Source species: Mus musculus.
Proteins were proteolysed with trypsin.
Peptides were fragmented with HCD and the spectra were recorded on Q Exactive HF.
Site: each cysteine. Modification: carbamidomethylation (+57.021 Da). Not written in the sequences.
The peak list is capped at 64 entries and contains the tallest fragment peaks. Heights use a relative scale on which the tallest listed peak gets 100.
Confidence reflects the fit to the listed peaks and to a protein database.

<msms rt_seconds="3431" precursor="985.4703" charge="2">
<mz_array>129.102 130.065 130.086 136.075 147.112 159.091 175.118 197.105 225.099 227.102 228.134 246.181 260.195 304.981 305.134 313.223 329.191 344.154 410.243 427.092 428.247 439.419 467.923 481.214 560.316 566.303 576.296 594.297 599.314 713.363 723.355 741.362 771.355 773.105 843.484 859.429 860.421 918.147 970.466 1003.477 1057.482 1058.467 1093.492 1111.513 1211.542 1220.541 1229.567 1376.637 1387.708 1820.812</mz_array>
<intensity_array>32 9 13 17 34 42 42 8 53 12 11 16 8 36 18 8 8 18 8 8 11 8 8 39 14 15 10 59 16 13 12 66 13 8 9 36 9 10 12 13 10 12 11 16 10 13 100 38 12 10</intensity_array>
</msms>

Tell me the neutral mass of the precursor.
From (m/z − 1.00728) × 2 we get 1968.926 Da.

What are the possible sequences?
HSQQLFPEGSPSDQWVK (prob. 99%)

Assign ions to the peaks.
147.112 -> y1 +K; 246.181 -> y2 +V; 560.316 -> y4 +QW; 859.429 -> y7 +PSD; 1003.477 -> y9 +GS; 1229.567 -> y11 +PE; 1376.637 -> y12 +F; 225.099 -> b2 +HS; 481.214 -> b4 +QQ; 594.297 -> b5 +L; 741.362 -> b6 +F; 1111.513 -> b10; 129.102 -> y1-H2O; 130.086 -> y1-NH3; 723.355 -> b6-H2O; 1093.492 -> b10-H2O; 197.105 -> a2; 566.303 -> a5; 227.102 -> int. PE; 344.154 -> int. SQQ; 159.091 -> imm W

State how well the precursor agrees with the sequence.
The expected m/z is 985.4738, making the error -3.5 ppm.

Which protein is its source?
m7GpppN-mRNA hydrolase (Dcp2, Q9CYC6), residues 275 to 291.